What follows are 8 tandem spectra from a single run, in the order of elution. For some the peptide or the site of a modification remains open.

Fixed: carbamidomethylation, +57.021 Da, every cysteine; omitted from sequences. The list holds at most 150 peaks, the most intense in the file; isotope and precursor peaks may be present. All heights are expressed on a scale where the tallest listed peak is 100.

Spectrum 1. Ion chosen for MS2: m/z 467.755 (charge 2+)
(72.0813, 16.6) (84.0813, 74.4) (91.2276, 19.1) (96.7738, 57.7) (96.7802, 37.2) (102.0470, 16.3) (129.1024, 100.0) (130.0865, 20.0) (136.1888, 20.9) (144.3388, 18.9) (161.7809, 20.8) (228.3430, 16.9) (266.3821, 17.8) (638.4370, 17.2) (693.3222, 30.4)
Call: KIDMTAQK
Conf.: 0.60
Neutral mass: 933.495 Da
Explained peaks: 693.3222: y6 | 129.1024: y1-H2O | 130.0865: y1-NH3 | 84.0813: Imm-K-NH3

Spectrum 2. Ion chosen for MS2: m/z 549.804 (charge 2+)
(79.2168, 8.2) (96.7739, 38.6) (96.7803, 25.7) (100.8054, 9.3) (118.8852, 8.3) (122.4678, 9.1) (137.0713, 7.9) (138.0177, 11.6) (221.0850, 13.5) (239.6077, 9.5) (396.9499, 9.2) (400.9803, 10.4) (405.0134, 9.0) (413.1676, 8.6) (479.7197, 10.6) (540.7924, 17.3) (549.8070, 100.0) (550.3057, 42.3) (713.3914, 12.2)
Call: QTRPEAAGLR
Conf.: 0.60
Neutral mass: 1097.593 Da
Explained peaks: 713.3914: y7 | 540.7924: parent-H2O++ | 549.8070: parent++ | 550.3057: parent++ isotope

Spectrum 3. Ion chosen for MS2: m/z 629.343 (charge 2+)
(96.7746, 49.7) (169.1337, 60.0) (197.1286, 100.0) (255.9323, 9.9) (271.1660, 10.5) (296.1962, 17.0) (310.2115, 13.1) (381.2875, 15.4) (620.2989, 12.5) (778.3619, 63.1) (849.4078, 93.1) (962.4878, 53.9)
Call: VPVIAGTGSNNTK
Conf.: 0.90
Elemental formula: C53H92N16O19
Calculated mass: 1256.6725 Da
Share of listed intensity explained: 83%
Neutral mass: 1256.671 Da
Order not shown by the fragments: V1-P2, G6-T7, G8-K13
Explained peaks: 620.2989: y6 | 778.3619: y8 | 849.4078: y9 | 962.4878: y10 | 197.1286: b2 | 296.1962: b3 | 169.1337: a2 | 310.2115: PVI internal

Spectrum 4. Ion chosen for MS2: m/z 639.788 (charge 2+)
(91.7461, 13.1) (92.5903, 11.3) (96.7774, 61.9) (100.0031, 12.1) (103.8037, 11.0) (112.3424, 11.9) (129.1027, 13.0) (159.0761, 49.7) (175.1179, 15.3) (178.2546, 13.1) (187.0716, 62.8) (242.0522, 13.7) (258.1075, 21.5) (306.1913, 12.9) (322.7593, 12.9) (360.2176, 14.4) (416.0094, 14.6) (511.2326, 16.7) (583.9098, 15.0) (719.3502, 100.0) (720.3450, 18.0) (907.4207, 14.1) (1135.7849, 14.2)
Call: DAANSTPQFGDR
Conf.: 0.90
Elemental formula: C52H79N17O21
Calculated mass: 1277.5636 Da
Share of listed intensity explained: 52%
Neutral mass: 1277.561 Da
Order not shown by the fragments: D1-A2, S5-T6, P7-D11
Explained peaks: 175.1179: y1 | 719.3502: y6 | 907.4207: y8 | 511.2326: y9++ | 187.0716: b2 | 258.1075: b3 | 159.0761: a2

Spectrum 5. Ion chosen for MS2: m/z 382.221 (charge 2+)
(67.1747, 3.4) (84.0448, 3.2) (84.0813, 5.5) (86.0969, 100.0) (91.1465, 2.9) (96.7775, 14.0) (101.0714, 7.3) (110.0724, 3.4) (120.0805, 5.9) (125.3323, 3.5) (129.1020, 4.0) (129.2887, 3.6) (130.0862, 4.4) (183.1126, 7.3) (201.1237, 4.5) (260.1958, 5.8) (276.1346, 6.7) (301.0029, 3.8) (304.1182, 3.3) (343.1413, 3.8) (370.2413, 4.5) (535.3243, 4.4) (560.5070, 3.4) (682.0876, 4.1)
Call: IDAFGLK
Conf.: 0.80
Neutral mass: 762.427 Da
Explained peaks: 260.1958: y2 | 535.3243: y5 | 129.1020: y1-H2O | 130.0862: y1-NH3 | 201.1237: a2 | 276.1346: AFG internal | 84.0813: Imm-K-NH3 | 86.0969: Imm-L/I | 120.0805: Imm-F

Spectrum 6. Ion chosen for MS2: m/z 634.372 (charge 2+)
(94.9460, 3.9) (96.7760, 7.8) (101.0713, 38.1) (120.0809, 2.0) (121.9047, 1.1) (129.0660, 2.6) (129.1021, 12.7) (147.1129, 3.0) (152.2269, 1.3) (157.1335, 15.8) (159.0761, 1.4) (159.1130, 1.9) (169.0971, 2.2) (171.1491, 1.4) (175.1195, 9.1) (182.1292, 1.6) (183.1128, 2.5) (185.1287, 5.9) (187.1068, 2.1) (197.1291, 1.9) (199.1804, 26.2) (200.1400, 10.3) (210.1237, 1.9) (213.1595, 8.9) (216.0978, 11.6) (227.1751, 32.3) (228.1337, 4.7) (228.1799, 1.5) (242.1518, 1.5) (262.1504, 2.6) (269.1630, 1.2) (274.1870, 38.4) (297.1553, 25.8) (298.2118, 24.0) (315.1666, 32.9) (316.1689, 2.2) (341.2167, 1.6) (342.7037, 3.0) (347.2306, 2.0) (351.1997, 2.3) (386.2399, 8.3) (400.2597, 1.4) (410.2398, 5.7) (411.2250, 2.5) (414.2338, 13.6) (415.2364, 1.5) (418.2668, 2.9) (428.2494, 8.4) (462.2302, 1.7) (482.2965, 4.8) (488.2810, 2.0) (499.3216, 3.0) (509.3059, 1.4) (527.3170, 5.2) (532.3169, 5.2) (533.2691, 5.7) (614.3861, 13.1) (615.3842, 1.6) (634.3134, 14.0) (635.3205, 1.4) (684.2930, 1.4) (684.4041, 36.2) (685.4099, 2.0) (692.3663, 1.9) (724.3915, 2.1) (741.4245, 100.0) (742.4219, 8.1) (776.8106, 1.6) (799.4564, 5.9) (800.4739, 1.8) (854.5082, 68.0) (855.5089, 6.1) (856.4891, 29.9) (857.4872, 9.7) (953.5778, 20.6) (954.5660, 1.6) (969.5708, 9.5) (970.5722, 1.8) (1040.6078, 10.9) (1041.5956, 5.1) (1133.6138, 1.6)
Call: VSQVLGPVVDVR
Conf.: 0.99
Elemental formula: C56H98N16O17
Calculated mass: 1266.7296 Da
Share of listed intensity explained: 62%
Neutral mass: 1266.729 Da
Order not shown by the fragments: V1-S2, P7-V8, V9-D10
Explained peaks: 175.1195: y1 | 274.1870: y2 | 488.2810: y4 | 684.4041: y6 | 342.7037: y6++ | 741.4245: y7 | 854.5082: y8 | 953.5778: y9 | 187.1068: b2 | 315.1666: b3 | 414.2338: b4 | 527.3170: b5 | 724.3915: y7-NH3 | 532.3169: y10-H2O++ | 169.0971: b2-H2O | 297.1553: b3-H2O | 509.3059: b5-H2O | 159.1130: a2 | 386.2399: a4 | 499.3216: a5 | 197.1291: PV internal | 200.1400: QV-CO internal | 213.1595: VL internal | 216.0978: SQ internal | 228.1337: QV internal | 341.2167: QVL internal | 411.2250: PVVD internal | 428.2494: SQVL internal | 101.0713: Imm-Q | 316.1689: b3 isotope | 415.2364: b4 isotope | 685.4099: y6 isotope | 742.4219: y7 isotope | 855.5089: y8 isotope
Looks chimeric with: LLAIGGQPVATVK (2+), giving 147.1129: y1 | 227.1751: b2 | 298.2118: b3 | 347.2306: y3 | 418.2668: y4 | 614.3861: y6 | 856.4891: y9 | 969.5708: y10 | 1040.6078: y11

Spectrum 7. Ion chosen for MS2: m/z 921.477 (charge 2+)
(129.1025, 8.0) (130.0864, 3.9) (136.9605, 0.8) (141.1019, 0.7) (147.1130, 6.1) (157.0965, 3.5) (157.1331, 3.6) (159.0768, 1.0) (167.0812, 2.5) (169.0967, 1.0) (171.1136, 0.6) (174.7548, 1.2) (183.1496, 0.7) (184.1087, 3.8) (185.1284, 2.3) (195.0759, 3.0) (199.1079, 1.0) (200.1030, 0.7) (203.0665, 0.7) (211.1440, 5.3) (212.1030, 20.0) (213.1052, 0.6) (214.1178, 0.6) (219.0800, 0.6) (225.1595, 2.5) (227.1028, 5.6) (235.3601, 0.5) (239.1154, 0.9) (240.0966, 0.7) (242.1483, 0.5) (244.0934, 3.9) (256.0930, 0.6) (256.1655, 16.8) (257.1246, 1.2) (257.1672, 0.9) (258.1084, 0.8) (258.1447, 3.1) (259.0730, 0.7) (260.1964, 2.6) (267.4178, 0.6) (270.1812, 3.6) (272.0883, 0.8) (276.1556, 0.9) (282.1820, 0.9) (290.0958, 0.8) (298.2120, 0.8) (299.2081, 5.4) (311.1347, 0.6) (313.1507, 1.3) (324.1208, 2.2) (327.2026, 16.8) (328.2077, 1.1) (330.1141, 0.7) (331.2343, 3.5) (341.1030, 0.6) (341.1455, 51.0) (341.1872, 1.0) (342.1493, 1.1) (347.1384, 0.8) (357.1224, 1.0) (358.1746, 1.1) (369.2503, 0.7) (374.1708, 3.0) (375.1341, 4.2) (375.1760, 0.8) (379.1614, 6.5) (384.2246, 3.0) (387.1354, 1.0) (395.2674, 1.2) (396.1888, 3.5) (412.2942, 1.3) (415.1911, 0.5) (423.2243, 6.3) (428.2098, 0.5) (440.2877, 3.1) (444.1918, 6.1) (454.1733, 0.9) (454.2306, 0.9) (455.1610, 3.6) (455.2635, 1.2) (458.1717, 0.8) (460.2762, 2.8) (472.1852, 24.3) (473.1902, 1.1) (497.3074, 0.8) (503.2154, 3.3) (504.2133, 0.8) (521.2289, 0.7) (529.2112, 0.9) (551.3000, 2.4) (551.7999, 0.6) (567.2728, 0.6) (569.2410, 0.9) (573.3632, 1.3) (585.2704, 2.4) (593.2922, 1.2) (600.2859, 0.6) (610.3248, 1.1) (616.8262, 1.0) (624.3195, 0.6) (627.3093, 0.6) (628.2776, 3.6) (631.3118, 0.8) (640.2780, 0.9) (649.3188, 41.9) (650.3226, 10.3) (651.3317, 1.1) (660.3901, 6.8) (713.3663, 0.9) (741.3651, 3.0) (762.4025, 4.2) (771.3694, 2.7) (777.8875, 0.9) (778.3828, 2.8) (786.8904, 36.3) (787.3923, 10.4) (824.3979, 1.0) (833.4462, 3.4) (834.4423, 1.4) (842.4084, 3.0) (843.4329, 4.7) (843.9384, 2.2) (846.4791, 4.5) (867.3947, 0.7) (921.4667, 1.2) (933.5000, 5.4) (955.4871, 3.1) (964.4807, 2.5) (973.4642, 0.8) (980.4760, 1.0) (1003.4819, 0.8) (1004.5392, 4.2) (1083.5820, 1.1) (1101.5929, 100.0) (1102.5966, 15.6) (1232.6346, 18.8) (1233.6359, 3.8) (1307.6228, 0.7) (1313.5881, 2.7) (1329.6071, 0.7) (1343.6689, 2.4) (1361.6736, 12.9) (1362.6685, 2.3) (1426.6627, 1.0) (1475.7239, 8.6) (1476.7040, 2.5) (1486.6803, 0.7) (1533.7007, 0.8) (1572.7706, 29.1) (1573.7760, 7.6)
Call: GVIPNEMPASWSLEALK
Conf.: 0.99
Elemental formula: C83H132N20O25S
Calculated mass: 1840.9393 Da
Share of listed intensity explained: 66%
Neutral mass: 1840.939 Da
Order not shown by the fragments: G1-V2
Explained peaks: 147.1130: y1 | 260.1964: y2 | 331.2343: y3 | 460.2762: y4 | 573.3632: y5 | 660.3901: y6 | 846.4791: y7 | 933.5000: y8 | 1004.5392: y9 | 1101.5929: y10 | 551.3000: y10++ | 1232.6346: y11 | 616.8262: y11++ | 1361.6736: y12 | 1475.7239: y13 | 1572.7706: y14 | 786.8904: y14++ | 843.4329: y15++ | 157.0965: b2 | 270.1812: b3 | 610.3248: b6 | 741.3651: b7 | 130.0864: y1-NH3 | 1083.5820: y10-H2O | 1343.6689: y12-H2O | 777.8875: y14-H2O++ | 778.3828: y14-NH3++ | 593.2922: b6-NH3 | 129.1025: a2 | 713.3663: a7 | 141.1019: PA-CO internal | 157.1331: AL-CO internal | 159.0768: AS internal | 169.0967: PA internal | 183.1496: IP-CO internal | 184.1087: PN-CO internal | 185.1284: AL internal | 211.1440: IP internal | 212.1030: PN internal | 244.0934: NE internal | 341.1455: PNE internal | 357.1224: NEM-H2O internal | 375.1341: NEM internal | 454.2306: IPNE internal | 472.1852: PNEM internal | 569.2410: PNEMP internal | 640.2780: PNEMPA internal | 213.1052: PN internal isotope | 342.1493: PNE internal isotope | 473.1902: PNEM internal isotope | 551.7999: y10++ isotope | 787.3923: y14++ isotope | 843.9384: y15++ isotope | 1102.5966: y10 isotope | 1233.6359: y11 isotope | 1362.6685: y12 isotope | 1573.7760: y14 isotope
Looks chimeric with: AALAIGADGVM(+15.99)AEVHPDPSVALSDSAQQMAIPEFEK (4+), giving 256.1655: b3 | 276.1556: y2 | 327.2026: b4 | 423.2243: y3 | 440.2877: b5 | 497.3074: b6 | 649.3188: y5 | 762.4025: y6 | 833.4462: y7 | 964.4807: y8

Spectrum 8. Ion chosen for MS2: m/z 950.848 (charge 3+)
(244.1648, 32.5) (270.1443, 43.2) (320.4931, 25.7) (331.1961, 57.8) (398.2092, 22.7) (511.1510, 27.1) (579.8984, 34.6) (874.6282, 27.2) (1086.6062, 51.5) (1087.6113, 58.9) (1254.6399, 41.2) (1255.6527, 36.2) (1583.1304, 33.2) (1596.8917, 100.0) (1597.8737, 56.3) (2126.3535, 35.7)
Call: IAHSTLLGM(+15.99)TNVPATQLAETLIDISPK
Conf.: 0.60
Neutral mass: 2849.522 Da
Explained peaks: 244.1648: y2 | 331.1961: y3 | 1086.6062: y10 | 1596.8917: y15 | 1254.6399: b12 | 270.1443: PAT internal | 1087.6113: y10 isotope | 1255.6527: b12 isotope

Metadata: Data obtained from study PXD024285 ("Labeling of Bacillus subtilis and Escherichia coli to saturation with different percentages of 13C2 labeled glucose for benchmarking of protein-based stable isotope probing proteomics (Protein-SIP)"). Organisms in this study: Escherichia coli and Bacillus subtilis subsp. subtilis 6051-HGW. Benchmark for protein-based stable isotope probing: Escherichia coli and Bacillus subtilis pure cultures were grown to saturation labeling with glucose in which 0 to 10% was replaced by single-carbon labeled 13C2 glucose (eight levels, triplicate cultures). Proteomes were measured to test algorithms estimating 13C content of peptides. Digestion enzyme: trypsin. Recorded with HCD fragmentation (instrument: Q Exactive Plus).